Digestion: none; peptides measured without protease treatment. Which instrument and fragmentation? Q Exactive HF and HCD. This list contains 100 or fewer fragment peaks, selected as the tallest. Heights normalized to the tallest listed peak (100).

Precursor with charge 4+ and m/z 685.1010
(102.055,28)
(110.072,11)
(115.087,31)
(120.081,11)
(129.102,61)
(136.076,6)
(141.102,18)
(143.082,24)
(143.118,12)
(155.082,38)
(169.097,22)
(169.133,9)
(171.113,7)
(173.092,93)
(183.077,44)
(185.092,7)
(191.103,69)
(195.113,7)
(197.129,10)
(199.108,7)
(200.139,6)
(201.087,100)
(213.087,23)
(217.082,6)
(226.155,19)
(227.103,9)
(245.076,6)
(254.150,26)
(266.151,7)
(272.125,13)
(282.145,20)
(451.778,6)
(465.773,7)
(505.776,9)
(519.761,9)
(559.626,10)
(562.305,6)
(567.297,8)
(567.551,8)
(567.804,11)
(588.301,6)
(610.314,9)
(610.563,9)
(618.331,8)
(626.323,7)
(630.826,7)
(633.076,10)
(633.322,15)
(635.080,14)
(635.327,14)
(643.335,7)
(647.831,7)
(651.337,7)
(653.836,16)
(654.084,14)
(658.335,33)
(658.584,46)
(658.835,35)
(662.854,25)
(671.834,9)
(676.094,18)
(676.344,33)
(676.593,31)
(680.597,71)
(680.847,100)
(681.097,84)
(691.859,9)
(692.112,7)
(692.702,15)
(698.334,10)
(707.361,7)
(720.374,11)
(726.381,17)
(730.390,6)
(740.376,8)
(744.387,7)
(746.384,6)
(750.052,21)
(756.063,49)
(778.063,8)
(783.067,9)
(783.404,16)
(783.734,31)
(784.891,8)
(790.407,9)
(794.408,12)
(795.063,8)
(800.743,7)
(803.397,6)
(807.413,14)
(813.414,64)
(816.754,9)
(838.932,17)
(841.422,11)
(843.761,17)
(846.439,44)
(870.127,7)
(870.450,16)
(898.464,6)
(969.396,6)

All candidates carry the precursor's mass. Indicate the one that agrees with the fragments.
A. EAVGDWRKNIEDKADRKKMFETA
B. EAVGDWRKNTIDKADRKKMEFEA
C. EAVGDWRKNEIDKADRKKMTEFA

Answer: A (EAVGDWRKNIEDKADRKKMFETA).

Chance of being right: 0.99
Ions assigned:
mz,ion
201.087,b2
680.847,precursor-NH3^4+
173.092,a2
681.097,precursor-NH3^4+ iso1
680.597,precursor-H2O^4+
191.103,y2
813.414,y20^3+
756.063,y18^3+
183.077,b2-H2O
846.439,y21^3+
102.055,a1
662.854,y11^2+
282.145,b3-H2O
635.080,y21^4+
635.327,y21^4+ iso1
272.125,int. VGD
794.408,y19^3+
143.118,int. AV-CO
841.422,y14^2+
720.374,y12^2+
120.081,imm(F)
698.334,b12-H2O^2+
610.563,y20^4+ iso1
505.776,y8^2+
519.761,b9-H2O^2+
610.314,y20^4+
784.891,y13^2+
171.113,int. AV
870.127,y22^3+
898.464,y15^2+
245.076,int. ED
217.082,int. ED-CO
200.139,int. KA